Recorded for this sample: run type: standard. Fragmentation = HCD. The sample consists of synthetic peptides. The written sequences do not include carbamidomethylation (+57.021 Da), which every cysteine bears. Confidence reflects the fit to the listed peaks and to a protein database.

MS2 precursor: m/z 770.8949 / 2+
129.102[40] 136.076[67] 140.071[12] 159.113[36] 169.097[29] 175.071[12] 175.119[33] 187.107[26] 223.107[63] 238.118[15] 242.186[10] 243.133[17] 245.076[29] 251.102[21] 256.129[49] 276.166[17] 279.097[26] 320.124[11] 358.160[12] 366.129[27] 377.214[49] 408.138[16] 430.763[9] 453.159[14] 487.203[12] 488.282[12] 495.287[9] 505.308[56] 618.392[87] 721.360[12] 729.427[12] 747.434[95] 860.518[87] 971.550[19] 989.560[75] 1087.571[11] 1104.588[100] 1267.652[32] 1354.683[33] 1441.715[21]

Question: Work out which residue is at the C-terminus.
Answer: Arginine (R).

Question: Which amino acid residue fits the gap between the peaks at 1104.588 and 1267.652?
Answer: The peaks are 163.064 apart, matching tyrosine (Y) with residue mass 163.063.

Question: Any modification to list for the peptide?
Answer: No, none.

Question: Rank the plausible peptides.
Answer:
1. VSSYDELELKTTR (99%)

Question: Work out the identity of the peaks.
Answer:
| m/z | ion |
|---|---|
| 136.076 | Y immonium |
| 159.113 | a_2+ |
| 169.097 | b_2-H2O+ |
| 175.071 | int SS |
| 175.119 | y_1+ |
| 187.107 | b_2+ |
| 223.107 | int SY-CO |
| 242.186 | int LK |
| 243.133 | int EL |
| 245.076 | int DE |
| 251.102 | int SY |
| 256.129 | b_3-H2O+ |
| 276.166 | y_2+ |
| 279.097 | int YD |
| 358.160 | int DEL |
| 366.129 | int SYD |
| 377.214 | y_3+ |
| 408.138 | int YDE |
| 430.763 | y_7++ |
| 453.159 | int SSYD |
| 487.203 | int DELE |
| 488.282 | y_4-NH3+ |
| 495.287 | y_8++ |
| 505.308 | y_4+ |
| 618.392 | y_5+ |
| 721.360 | y_12++ |
| 729.427 | y_6-H2O+ |
| 747.434 | y_6+ |
| 860.518 | y_7+ |
| 971.550 | y_8-H2O+ |
| 989.560 | y_8+ |
| 1104.588 | y_9+ |
| 1267.652 | y_10+ |
| 1354.683 | y_11+ |
| 1441.715 | y_12+ |

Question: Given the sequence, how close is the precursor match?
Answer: Taking 770.8963 as the calculated m/z, the error equals -1.8 ppm.

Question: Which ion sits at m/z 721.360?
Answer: m/z 721.360 is y_12++: the last 12 residues (SSYDELELKTTR), charge 2+.